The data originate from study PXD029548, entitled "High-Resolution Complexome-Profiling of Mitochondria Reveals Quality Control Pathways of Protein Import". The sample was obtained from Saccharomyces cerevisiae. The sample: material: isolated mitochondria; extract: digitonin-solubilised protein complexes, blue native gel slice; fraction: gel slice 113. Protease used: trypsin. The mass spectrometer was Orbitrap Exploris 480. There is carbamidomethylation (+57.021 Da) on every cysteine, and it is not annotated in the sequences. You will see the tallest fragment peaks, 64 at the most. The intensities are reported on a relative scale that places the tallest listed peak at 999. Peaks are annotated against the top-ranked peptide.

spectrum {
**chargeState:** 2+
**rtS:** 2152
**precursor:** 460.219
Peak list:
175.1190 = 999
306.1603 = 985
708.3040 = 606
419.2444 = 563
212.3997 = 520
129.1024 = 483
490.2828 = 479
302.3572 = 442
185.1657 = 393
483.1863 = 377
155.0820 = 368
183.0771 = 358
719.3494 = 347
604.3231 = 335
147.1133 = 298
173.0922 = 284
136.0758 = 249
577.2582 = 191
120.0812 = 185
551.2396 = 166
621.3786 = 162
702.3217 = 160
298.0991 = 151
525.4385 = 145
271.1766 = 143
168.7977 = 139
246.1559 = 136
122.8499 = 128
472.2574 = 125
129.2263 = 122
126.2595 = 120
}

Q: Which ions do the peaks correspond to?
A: 175.1190 y1, 306.1603 y2, 419.2444 y3, 490.2828 y4, 604.3231 y5, 719.3494 y6, 702.3217 y6-NH3, 183.0771 b2-H2O, 298.0991 b3-H2O, 483.1863 b5-H2O, 173.0922 a2

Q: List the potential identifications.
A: EADNAIMR
Confidence: almost certain, 99%
Not ruled out: none